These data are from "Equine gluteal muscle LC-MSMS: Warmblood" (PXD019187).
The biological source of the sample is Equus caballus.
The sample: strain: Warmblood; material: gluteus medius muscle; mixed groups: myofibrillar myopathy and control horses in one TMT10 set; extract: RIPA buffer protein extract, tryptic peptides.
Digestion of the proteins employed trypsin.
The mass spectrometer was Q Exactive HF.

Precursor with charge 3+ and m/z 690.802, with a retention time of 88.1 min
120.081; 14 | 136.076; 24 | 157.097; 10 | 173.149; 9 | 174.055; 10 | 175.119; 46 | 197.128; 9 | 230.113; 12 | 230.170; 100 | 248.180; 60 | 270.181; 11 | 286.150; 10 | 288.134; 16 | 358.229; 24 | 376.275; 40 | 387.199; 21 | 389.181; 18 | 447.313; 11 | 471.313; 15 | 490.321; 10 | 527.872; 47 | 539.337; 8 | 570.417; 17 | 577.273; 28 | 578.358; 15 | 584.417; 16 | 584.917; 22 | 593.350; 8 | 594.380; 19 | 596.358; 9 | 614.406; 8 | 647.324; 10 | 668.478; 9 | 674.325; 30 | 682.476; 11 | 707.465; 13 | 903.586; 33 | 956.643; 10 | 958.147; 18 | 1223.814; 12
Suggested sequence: (tmt)-QLILK(tmt)LPVIFAK(tmt)
Chance of being right: 0.99
Modified residues: a TMT 6/10/11-plex tag on the N-terminus, a TMT 6/10/11-plex tag on K5 and a TMT 6/10/11-plex tag on K12; Molecular formula: C93[13C]12H179N18[15N]3O20; Calculated monoisotopic mass: 2069.3949 Da; Stretches of unproven order: I3-K5, P7-V8
Peaks accounted for:
230.170  intact tag
527.872  b5^2
376.275  y1
903.586  y6
358.229  b1
594.380  y3
471.313  b2
120.081  F immonium
707.465  y4
682.476  b8^2
447.313  y2